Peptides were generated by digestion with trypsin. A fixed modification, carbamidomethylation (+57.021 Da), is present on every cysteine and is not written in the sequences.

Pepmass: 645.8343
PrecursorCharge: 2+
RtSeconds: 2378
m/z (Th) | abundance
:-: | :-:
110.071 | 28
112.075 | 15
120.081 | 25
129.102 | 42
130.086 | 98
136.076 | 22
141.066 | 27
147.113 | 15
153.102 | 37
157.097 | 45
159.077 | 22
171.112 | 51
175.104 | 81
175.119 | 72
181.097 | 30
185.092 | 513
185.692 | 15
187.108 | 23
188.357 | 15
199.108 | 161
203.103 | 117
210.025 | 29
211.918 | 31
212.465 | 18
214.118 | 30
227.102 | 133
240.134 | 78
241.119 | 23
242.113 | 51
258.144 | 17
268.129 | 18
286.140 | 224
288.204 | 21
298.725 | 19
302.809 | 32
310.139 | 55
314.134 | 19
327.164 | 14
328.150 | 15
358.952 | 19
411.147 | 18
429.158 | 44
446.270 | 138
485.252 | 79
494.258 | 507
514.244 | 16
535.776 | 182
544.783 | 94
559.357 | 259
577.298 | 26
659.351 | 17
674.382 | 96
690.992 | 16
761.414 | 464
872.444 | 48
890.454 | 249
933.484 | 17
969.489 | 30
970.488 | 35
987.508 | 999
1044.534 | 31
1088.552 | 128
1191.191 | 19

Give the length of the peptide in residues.
12 residues in total.

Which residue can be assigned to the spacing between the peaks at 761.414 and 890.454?
Peak-to-peak difference 129.040; matches glutamate (E), residue mass 129.043.

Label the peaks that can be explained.
141.066 int(GT-H2O)
159.077 int(GT)
171.112 int(LG)
175.119 y1
181.097 int(TP-H2O)
185.092 b2-H2O
199.108 int(TP)
203.103 b2
227.102 int(PE)
286.140 b3-H2O
288.204 y2
310.139 int(TPE-H2O)
314.134 int(PES)
328.150 int(TPE)
429.158 int(PESD)
446.270 y4
485.252 y9-H2O++
494.258 y9++
535.776 y10-H2O++
544.783 y10++
559.357 y5
674.382 y6
761.414 y7
872.444 y8-H2O
890.454 y8
969.489 y9-H2O
970.488 y9-NH3
987.508 y9
1088.552 y10

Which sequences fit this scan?
TTTPESDLGTLR [good, 90%]

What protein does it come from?
Teneurin-3 (Tenm3, Q9WTS6, Mus musculus), residues 2568 to 2579; number of other genes with the same peptide: 1.